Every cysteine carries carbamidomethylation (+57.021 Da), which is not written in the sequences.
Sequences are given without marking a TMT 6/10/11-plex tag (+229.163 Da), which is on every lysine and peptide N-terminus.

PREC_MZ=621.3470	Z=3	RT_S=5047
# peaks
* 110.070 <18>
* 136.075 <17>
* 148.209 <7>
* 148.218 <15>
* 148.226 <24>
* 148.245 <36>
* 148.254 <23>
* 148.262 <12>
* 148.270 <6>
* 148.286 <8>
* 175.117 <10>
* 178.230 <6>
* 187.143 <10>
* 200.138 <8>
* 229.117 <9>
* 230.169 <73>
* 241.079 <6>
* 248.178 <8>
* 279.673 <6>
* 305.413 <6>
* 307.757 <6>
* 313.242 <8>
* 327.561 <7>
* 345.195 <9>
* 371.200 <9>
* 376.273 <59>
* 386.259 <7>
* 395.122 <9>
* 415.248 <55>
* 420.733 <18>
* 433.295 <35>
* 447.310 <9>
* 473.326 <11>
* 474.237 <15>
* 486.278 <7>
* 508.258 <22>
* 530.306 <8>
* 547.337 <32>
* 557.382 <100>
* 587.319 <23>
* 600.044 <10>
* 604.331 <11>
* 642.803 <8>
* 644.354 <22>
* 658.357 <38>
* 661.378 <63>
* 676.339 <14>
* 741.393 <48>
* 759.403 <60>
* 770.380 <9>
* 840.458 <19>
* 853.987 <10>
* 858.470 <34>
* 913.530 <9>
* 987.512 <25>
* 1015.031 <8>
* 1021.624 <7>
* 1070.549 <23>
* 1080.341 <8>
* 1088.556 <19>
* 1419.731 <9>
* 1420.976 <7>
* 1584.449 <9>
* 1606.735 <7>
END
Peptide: DEIATVETINNGK
Est. probability: 0.99
Modified residues: only the fixed ones
Molecular formula: C74[13C]8H138N18[15N]2O28
Calculated monoisotopic mass: 1861.0199 Da
Bonds covered: 12 of 12
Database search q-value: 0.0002
Source protein: Aldehyde dehydrogenase domain-containing protein (ALDH9A1, A0ABI7W1L9)
Location: 113-125
Species: Felis catus
Observed mass: 1861.019 Da
Order taken from the database: none
What each peak is: 229.12 (VE internal) | 230.17 (cleaved tag) | 345.20 (b1) | 376.27 (y1) | 433.30 (y2) | 474.24 (b2) | 530.31 (y3-NH3) | 547.34 (y3) | 587.32 (b3) | 644.35 (y4-NH3) | 658.36 (b4) | 661.38 (y4) | 741.39 (b5-H2O) | 759.40 (b5) | 840.46 (b6-H2O) | 858.47 (b6) | 987.51 (b7) | 1070.55 (b8-H2O) | 1088.56 (b8)

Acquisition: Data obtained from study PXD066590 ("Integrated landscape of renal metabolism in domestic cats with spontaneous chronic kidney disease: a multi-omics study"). In terms of species, the sample is from Felis catus. Digest: trypsin. Measurements were performed with Orbitrap Fusion Lumos as the instrument.